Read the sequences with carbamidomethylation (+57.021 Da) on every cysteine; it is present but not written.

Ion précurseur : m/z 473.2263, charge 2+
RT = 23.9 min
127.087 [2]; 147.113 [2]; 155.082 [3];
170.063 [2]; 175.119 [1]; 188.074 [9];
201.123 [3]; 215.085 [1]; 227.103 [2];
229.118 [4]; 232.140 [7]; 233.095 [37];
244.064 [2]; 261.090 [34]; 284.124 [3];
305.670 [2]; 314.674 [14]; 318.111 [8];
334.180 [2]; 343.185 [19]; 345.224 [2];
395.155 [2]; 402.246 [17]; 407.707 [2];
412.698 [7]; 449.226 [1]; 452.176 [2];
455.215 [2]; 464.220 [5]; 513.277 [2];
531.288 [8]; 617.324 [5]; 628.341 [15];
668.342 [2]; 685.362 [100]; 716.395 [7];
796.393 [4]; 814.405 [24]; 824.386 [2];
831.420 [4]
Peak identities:
m/z 175.119: y1 +R
m/z 232.140: y2 +G
m/z 345.224: y3 +L
m/z 402.246: y4 +G
m/z 531.288: y5 +E
m/z 628.341: y6 +P
m/z 314.674: y6++
m/z 685.362: y7 +G
m/z 343.185: y7++
m/z 814.405: y8 +E
m/z 407.707: y8++
m/z 261.090: b2 +ME
m/z 318.111: b3 +G
m/z 513.277: y5-H2O
m/z 305.670: y6-H2O++
m/z 668.342: y7-NH3
m/z 334.180: y7-H2O++
m/z 796.393: y8-H2O
m/z 233.095: a2
m/z 464.220: parent-H2O++
m/z 127.087: internal GP-CO
m/z 155.082: internal GP
m/z 227.103: internal PE
m/z 284.124: internal EGP
Top hit: MEGPEGLGR
How sure: secure
Molecular formula: C38H64N12O14S; Intensity explained: 85%; Bond coverage: 8 of 8; Precursor neutral mass: 944.438 Da; Order taken from the database: none

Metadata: Peptides were fragmented with HCD. The peptides are synthetic standards.